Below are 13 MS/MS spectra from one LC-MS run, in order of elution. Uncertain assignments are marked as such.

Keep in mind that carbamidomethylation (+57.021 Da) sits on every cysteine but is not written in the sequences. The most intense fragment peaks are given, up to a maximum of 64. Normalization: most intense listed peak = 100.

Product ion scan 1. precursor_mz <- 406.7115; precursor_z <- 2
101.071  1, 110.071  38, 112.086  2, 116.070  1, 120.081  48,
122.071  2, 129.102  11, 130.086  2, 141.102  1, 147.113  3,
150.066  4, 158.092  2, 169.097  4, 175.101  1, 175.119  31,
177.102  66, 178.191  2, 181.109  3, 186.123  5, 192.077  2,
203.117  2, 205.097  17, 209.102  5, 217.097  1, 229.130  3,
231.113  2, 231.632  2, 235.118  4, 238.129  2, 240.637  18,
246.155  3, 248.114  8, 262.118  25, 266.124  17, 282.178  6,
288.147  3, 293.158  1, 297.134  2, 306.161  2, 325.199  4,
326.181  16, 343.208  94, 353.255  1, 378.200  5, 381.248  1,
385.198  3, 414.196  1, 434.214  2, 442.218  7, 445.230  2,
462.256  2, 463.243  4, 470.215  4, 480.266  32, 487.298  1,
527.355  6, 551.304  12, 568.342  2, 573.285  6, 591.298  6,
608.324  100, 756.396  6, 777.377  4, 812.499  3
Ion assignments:
608.324,y6
343.208,y3
177.102,a2
120.081,immonium F
110.071,immonium H
480.266,y4
175.119,y1
262.118,b3
240.637,y4++
205.097,b2
266.124,GAH internal
326.181,y3-NH3
551.304,y5
442.218,a5
591.298,y6-NH3
209.102,AH internal
378.200,y7++
325.199,y3-H2O
235.118,HP internal
169.097,PA internal
470.215,b5
463.243,y4-NH3
246.155,y2
229.130,y2-NH3
181.109,AH-CO internal
158.092,y1-NH3
462.256,y4-H2O
112.086,immonium R-NH3
141.102,PA-CO internal
Possible sequences:
#1 GFGAHPAR | 0.99
Cleavages seen: 7 of 7
Observed mass: 811.408 Da
Residues whose order the peaks leave open: none

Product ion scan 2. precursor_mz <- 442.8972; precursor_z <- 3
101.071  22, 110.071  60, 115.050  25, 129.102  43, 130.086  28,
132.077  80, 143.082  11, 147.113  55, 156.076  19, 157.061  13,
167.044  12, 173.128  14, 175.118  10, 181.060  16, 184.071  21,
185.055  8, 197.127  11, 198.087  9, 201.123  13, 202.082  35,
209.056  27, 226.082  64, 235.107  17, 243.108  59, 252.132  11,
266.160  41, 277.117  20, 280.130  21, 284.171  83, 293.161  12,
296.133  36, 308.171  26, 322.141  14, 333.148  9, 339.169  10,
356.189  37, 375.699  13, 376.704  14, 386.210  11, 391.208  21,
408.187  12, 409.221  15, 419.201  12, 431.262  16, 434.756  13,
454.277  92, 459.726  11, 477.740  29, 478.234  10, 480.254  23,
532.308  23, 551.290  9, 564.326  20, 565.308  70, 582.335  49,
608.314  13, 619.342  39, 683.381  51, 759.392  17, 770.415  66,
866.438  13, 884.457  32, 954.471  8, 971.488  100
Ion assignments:
971.488,y9
454.277,y4
284.171,y2
565.308,y5-NH3
770.415,y7
226.082,b2-NH3
110.071,immonium H
243.108,b2
147.113,y1
683.381,y6
582.335,y5
129.102,y1-H2O
266.160,y2-H2O
356.189,b3
202.082,SN internal
884.457,y8
130.086,y1-NH3
308.171,GLH internal
101.071,immonium Q
184.071,SN-H2O internal
376.704,y7-H2O++
173.128,LS-CO internal
201.123,LS internal
866.438,y8-H2O
339.169,b3-NH3
954.471,y9-NH3
Possible sequences:
#1 NQLSNSTQGLHK | 0.99
Cleavages seen: 9 of 11
Observed mass: 1325.670 Da
Residues whose order the peaks leave open: N1-Q2, G9-L10

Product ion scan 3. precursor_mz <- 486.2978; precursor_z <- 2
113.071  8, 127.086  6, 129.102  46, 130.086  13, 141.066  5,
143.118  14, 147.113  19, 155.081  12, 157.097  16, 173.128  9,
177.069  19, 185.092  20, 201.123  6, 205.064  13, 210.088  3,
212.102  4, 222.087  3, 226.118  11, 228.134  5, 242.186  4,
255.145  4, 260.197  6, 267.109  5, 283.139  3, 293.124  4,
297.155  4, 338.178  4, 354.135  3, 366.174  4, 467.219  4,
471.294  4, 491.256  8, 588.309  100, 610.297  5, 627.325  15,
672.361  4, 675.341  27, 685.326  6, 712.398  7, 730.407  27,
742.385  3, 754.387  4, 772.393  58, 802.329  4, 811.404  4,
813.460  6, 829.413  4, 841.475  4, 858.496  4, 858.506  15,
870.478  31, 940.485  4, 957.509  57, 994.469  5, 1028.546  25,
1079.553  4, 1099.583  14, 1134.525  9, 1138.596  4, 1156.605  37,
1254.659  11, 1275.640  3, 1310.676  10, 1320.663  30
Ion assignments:
129.102,y1-H2O
730.407,y6
147.113,y1
858.506,y7
130.086,y1-NH3
712.398,y6-H2O
841.475,y7-NH3
242.186,b2
Possible sequences:
#1 LKEQNLVK | 0.40
#2 IKEINVQK | 0.25
Different peptides fit this precursor.
Observed mass: 970.581 Da

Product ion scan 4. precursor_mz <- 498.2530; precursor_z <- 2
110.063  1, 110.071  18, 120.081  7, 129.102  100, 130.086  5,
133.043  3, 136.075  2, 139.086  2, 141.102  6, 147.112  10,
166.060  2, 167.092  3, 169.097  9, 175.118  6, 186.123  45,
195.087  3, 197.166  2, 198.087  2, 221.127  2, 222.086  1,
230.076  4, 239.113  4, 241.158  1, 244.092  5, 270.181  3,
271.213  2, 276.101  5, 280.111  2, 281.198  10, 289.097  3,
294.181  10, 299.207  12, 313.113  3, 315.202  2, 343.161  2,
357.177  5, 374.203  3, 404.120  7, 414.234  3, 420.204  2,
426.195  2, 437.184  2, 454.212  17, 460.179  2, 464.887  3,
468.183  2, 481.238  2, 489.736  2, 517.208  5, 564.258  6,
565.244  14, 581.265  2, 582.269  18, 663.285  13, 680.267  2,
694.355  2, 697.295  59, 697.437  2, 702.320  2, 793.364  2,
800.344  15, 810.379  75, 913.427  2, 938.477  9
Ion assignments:
129.102,y1-H2O
810.379,y6
697.295,y5
186.123,b2
582.269,y4
454.212,y3
565.244,y4-NH3
299.207,b3
147.112,y1
281.198,b3-H2O
294.181,y2
938.477,y7
169.097,b2-NH3
120.081,immonium F
404.120,DQC internal
564.258,y4-H2O
130.086,y1-NH3
357.177,IDQ internal
517.208,IDQC internal
244.092,DQ internal
133.043,immonium C(cam)
414.234,b4
289.097,QC internal
680.267,y5-NH3
702.320,b6
271.213,a3
437.184,y3-NH3
489.736,p-NH3++
Possible sequences:
#1 GKIDQCFK | 0.99
Cleavages seen: 7 of 7
Observed mass: 994.491 Da
Residues whose order the peaks leave open: none

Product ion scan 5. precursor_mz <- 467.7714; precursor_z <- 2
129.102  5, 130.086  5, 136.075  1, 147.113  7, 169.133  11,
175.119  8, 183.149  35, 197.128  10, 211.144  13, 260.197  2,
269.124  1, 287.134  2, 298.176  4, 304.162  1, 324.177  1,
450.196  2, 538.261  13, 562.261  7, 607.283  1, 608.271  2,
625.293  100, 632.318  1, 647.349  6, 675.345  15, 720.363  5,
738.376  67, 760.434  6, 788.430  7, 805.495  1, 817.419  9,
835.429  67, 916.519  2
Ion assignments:
675.345,b5
562.261,b4
788.430,b6
147.113,y1
760.434,a6
647.349,a5
130.086,y1-NH3
129.102,y1-H2O
260.197,y2
269.124,b2-NH3
805.495,y6
Possible sequences:
#1 EREFLLK | 0.45
#2 EREFLIK | 0.25
#3 ERFELLK | 0.15
Observed mass: 933.528 Da

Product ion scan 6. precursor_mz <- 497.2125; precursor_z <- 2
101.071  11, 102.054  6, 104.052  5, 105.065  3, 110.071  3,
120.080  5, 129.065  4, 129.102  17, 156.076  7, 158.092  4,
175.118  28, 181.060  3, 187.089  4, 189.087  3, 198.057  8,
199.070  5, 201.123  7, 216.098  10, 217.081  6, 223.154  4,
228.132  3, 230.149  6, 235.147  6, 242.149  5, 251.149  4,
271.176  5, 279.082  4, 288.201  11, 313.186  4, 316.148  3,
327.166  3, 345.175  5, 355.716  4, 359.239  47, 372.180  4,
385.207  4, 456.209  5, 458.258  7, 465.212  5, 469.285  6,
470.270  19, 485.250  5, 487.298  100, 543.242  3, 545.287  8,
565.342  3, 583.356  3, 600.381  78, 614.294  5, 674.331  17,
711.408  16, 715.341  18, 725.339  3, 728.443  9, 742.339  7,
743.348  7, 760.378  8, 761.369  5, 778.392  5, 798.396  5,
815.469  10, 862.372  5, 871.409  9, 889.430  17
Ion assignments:
175.118,y1
715.341,y5
102.054,immonium E
120.080,immonium F
614.294,y4
862.372,y6
104.052,immonium M
465.212,p-CH4SO++
485.250,y3
158.092,y1-NH3
279.082,b2
Possible sequences:
#1 MM(ox)TEFYR | 0.75
#2 M(ox)MTEFYR | 0.10
Positional isomers that this scan does not fully resolve.
Observed mass: 992.410 Da

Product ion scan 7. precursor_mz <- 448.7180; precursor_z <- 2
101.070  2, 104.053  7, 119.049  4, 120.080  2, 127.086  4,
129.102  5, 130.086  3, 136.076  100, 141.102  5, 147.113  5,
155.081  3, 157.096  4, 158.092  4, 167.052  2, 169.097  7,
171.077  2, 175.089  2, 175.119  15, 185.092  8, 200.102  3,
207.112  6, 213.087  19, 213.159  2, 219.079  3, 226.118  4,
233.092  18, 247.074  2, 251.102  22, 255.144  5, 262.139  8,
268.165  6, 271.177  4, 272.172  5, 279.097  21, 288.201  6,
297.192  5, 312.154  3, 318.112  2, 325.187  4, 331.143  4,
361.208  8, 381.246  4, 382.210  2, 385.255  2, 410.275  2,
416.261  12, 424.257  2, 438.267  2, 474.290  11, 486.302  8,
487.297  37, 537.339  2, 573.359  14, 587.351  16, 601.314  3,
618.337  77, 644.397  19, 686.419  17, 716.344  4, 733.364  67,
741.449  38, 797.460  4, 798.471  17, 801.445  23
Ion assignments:
136.076,immonium Y
618.337,y5
733.364,y6
487.297,y4
251.102,a2
279.097,b2
175.119,y1
416.261,y3
104.053,immonium M
288.201,y2
331.143,MAQ internal
271.177,y2-NH3
158.092,y1-NH3
716.344,y6-NH3
601.314,y5-NH3
200.102,AQ internal
219.079,DM-CO internal
101.070,immonium Q
247.074,DM internal
318.112,DMA internal
Possible sequences:
#1 YDMAQLR | 0.99
Cleavages seen: 6 of 6
Observed mass: 895.421 Da
Residues whose order the peaks leave open: none

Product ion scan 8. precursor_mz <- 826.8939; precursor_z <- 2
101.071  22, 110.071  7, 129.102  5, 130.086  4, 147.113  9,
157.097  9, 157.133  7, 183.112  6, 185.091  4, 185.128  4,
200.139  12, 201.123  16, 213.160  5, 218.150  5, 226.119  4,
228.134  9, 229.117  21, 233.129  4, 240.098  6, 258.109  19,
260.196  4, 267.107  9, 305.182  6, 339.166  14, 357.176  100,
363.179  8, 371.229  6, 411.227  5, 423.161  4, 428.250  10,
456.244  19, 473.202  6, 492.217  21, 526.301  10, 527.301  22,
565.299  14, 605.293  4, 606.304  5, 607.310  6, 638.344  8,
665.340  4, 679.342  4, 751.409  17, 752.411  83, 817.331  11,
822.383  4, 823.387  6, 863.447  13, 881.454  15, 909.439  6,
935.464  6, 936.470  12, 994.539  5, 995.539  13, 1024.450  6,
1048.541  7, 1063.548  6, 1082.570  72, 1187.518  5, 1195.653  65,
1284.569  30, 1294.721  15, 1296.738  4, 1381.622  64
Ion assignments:
1381.622,y12
1284.569,y11
201.123,y2-NH3
565.299,y5
200.139,y2-H2O
147.113,y1
157.133,a2
1024.450,y9
305.182,y3
909.439,y8
1187.518,y10
129.102,y1-H2O
218.150,y2
130.086,y1-NH3
185.128,b2
679.342,y6
Possible sequences:
#1 ALSPPYDTENPYSAK | 0.99
Cleavages seen: 11 of 14
Observed mass: 1651.773 Da
Residues whose order the peaks leave open: A1-L2, T8-E9, P11-Y12

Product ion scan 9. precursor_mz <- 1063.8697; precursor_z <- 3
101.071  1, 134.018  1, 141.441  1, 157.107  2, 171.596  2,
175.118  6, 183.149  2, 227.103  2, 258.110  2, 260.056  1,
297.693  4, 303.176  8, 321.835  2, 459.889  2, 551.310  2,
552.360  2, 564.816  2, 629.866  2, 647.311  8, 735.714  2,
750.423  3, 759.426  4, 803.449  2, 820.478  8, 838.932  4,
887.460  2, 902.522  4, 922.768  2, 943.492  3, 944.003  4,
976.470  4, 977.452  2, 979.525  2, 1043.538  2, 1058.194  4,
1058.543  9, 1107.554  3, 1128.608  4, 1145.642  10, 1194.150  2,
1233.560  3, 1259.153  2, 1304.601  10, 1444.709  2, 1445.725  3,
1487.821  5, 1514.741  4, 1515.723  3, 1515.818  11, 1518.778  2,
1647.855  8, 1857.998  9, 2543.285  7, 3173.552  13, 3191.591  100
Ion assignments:
1515.818,b13
1145.642,b10
1304.601,y11
820.478,b7
303.176,y2
647.311,y5
2543.285,b22
175.118,y1
1487.821,a13
1514.741,y13
1128.608,b10-NH3
1058.194,p-NH3+++
976.470,y8
297.693,b5++
902.522,b8-NH3
1107.554,b19++
1233.560,y10
943.492,b16++
157.107,y1-H2O
564.816,b10-NH3++
629.866,b11++
803.449,b7-NH3
101.071,immonium Q
Possible sequences:
#1 RAPLRPEVPEIQECPIAQESLESQEQR | 0.90
Cleavages seen: 12 of 26
Observed mass: 3188.587 Da
Residues whose order the peaks leave open: R1-R5, P6-E7, V8-E10, Q12-E13, P15-I16, Q18-E19, S20-E22, S23-E25

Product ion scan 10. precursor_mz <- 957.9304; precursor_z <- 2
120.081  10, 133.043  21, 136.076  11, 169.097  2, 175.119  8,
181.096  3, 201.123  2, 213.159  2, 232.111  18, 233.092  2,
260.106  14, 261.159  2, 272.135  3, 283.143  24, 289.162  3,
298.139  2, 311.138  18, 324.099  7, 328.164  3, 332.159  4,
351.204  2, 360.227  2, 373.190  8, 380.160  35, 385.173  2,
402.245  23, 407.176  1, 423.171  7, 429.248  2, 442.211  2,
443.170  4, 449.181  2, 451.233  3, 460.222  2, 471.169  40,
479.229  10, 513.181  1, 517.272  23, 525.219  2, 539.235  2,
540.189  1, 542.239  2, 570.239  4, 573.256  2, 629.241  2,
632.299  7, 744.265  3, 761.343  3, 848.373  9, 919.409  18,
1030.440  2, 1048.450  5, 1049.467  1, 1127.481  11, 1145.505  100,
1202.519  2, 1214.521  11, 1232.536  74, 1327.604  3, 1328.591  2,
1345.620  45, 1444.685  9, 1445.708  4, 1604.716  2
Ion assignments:
1145.505,y10
1232.536,y11
1345.620,y12
471.169,b3
283.143,a2
402.245,y3
517.272,y4
133.043,immonium C(cam)
919.409,y8
311.138,b2
232.111,CV-CO internal
260.106,CV internal
1214.521,y11-H2O
136.076,immonium Y
120.081,immonium F
848.373,y7
1444.685,y13
175.119,y1
373.190,CVL internal
324.099,YC internal
632.299,y5
423.171,YCV internal
1048.450,y9
570.239,b4
443.170,a3
272.135,y2-NH3
289.162,y2
1327.604,y12-H2O
761.343,y6
1604.716,y14
1030.440,y9-H2O
298.139,PEA internal
542.239,a4
573.256,y10++
629.241,PEASED internal
201.123,LS internal
385.173,SPEA internal
460.222,CVLS internal
1328.591,y12-NH3
213.159,VL internal
1049.467,b9-H2O
Possible sequences:
#1 FYCVLSPEASEDDLNR | 0.99
Cleavages seen: 14 of 15
Observed mass: 1913.846 Da
Residues whose order the peaks leave open: F1-Y2

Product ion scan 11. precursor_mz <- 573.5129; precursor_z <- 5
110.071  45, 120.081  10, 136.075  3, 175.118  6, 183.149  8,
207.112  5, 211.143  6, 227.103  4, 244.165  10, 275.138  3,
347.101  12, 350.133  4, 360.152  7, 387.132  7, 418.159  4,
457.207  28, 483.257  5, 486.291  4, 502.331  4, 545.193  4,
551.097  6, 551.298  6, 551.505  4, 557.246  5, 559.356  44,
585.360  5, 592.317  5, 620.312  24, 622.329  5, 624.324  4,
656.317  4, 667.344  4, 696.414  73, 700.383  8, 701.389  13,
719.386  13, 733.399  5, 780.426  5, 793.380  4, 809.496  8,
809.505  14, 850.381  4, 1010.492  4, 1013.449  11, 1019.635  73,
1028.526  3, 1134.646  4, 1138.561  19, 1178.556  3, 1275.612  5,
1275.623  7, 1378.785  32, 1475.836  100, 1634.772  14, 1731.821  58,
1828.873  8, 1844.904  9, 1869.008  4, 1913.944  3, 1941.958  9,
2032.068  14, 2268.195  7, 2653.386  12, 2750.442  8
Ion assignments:
1475.836,y13
1019.635,y9
696.414,y6
110.071,immonium H
559.356,y5
1378.785,y12
457.207,PPFD internal
620.312,PGSIQH internal
2032.068,y18
2653.386,y24
120.081,immonium F
1844.904,b17
1941.958,b18
809.496,y7
2750.442,y25
183.149,a2
360.152,PFD internal
2268.195,y20
175.118,y1
211.143,b2
483.257,PGSIQ internal
733.399,b7
502.331,y4
1869.008,y17
667.344,PPFDPL internal
1134.646,y10
136.075,immonium Y
Possible sequences:
#1 LPGSIQHVYGAQHPPFDPLLHGTLLR | 0.99
Cleavages seen: 16 of 25
Observed mass: 2862.528 Da
Residues whose order the peaks leave open: G3-Q6, G10-H13, P15-F16, T23-L25

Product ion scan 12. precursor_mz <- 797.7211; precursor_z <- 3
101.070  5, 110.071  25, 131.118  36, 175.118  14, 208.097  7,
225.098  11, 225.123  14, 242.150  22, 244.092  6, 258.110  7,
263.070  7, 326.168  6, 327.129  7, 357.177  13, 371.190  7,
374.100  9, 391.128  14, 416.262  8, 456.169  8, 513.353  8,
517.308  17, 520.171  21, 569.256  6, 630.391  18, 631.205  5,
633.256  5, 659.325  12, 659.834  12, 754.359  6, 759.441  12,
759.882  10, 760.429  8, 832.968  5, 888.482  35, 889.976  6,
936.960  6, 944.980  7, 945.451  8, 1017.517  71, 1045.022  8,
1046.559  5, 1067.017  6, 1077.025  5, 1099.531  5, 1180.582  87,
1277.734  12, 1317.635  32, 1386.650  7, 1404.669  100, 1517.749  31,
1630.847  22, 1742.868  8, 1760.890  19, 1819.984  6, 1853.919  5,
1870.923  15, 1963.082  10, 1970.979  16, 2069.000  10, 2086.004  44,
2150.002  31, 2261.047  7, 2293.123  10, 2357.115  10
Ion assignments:
1404.669,y11
1180.582,y9
1017.517,y8
2086.004,y17-CH4SO
888.482,y7
1317.635,y10
2150.002,y17
1517.749,y12
110.071,immonium H
242.150,b2
1630.847,y13
520.171,DM(ox)QE internal
630.391,y5
517.308,y4
1970.979,y16-CH4SO
1870.923,y15-NH3
175.118,y1
391.128,QDM(ox) internal
225.123,b2-NH3
357.177,b3
759.441,y6
659.325,y10++
225.098,SH internal
1742.868,y14-NH3
416.262,y3
263.070,DM(ox) internal
258.110,QE internal
1386.650,y11-H2O
371.190,QEI internal
2261.047,y18-NH3
244.092,QD internal
101.070,immonium Q
Possible sequences:
#1 LQDM(ox)QEIISHYEEELTQLR | 0.99
Cleavages seen: 14 of 18
Observed mass: 2390.141 Da
Residues whose order the peaks leave open: L1-Q2, M4-E6, Q17-L18

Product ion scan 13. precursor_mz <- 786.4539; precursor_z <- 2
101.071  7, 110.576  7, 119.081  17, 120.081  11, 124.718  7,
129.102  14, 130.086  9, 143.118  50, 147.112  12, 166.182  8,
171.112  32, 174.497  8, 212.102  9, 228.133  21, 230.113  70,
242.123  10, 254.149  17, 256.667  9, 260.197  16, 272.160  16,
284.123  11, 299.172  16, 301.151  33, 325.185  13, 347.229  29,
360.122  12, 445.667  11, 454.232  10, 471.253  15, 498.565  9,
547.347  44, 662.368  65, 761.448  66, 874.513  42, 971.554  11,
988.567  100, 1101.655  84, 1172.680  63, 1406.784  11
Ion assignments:
988.567,y9
1101.655,y10
230.113,TQ internal
761.448,y7
662.368,y6
1172.680,y11
143.118,a2
547.347,y5
874.513,y8
301.151,TQA internal
171.112,b2
347.229,y3
228.133,LN internal
254.149,b3-H2O
260.197,y2
272.160,b3
299.172,ALN internal
471.253,b5
129.102,y1-H2O
147.112,y1
971.554,y9-NH3
454.232,b5-NH3
212.102,TQ-H2O internal
130.086,y1-NH3
101.071,immonium Q
Possible sequences:
#1 GITQALNLVDSLSLK | 0.99
Cleavages seen: 12 of 14
Observed mass: 1570.893 Da
Residues whose order the peaks leave open: G1-I2, S11-L12

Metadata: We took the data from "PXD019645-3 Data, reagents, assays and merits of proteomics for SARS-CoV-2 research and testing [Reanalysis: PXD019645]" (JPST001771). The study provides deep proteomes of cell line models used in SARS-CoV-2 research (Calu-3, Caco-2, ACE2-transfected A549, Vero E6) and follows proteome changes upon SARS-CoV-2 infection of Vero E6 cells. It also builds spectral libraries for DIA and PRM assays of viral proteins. Cell lysates digested, peptides fractionated into many fractions (possibly stable isotope labelled), analysed by LC-MS/MS on an Orbitrap Fusion Lumos; reanalysed with MaxQuant. Sample details: material: cells. The proteins had been digested by trypsin. Data acquired on Orbitrap Fusion Lumos.